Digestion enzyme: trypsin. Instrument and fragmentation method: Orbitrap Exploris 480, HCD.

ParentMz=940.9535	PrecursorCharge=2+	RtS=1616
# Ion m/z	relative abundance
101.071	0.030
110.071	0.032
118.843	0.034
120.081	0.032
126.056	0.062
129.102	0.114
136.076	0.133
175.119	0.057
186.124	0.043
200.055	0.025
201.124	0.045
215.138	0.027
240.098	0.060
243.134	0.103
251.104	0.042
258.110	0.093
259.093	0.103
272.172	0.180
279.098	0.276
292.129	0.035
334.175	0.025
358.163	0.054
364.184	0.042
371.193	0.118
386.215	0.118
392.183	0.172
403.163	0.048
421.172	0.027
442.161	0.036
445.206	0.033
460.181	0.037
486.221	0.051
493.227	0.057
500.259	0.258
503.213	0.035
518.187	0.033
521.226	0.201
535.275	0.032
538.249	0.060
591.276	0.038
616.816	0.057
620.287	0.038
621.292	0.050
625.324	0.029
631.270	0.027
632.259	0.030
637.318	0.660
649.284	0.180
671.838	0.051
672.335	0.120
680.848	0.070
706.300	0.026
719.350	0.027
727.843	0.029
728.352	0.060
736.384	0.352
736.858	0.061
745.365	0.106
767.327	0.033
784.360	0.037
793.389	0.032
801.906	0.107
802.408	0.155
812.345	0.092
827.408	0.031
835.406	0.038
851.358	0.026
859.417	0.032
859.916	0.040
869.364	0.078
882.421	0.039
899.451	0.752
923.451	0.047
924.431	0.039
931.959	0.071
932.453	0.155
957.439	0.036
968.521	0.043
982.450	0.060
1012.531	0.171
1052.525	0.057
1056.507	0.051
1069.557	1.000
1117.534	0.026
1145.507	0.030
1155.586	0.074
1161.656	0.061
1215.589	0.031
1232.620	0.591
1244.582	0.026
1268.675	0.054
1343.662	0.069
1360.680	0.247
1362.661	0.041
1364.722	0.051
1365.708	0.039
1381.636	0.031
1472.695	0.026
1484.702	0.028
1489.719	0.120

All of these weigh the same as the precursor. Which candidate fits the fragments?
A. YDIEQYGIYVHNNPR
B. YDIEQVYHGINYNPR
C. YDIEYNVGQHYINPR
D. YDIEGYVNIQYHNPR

Which one? A, YDIEQYGIYVHNNPR. Matching the b and y ions to the spectrum gives 28 for A, 15 for B, 12 for C and 12 for D.

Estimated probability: 99%
Peak identities:
y9 1069.557
y7 899.451
y5 637.318
y10 1232.620
y6 736.384
b2 279.098
y4 500.259
y11 1360.680
b4 521.226
b5 649.284
y2 272.172
b3 392.183
y8 1012.531
y13++ isotope 802.408
Imm-Y 136.076
y12 1489.719
y11-NH3++ 672.335
y3 386.215
internal IEQ 371.193
y13++ 801.906
y12++ 745.365
internal IE 243.134
internal EQ 258.110
b6 812.345
b7 869.364
y11++ 680.848
y11-NH3 1343.662
y12-NH3++ 736.858
b8 982.450
internal EQ-H2O 240.098
a4 493.227
y10++ 616.816
y9-NH3 1052.525
y1 175.119
internal DIE 358.163
internal DIEQ 486.221
a5 621.292
internal EQY-H2O 403.163
a2 251.104
a3 364.184
y14++ isotope 859.916
y7-NH3 882.421
y5-NH3 620.287
b4-H2O 503.213
internal QY 292.129
y14++ 859.417
Imm-H 110.071
y9++ 535.275
y13-NH3++ 793.389
b11 1381.636
y10-NH3 1215.589
b9 1145.507
b5-NH3 632.259
Imm-Q 101.071
internal EQY 421.172
b5-H2O 631.270
internal IE-CO 215.138
b7-H2O 851.358
y12-NH3 1472.695
b10 1244.582
internal YGI 334.175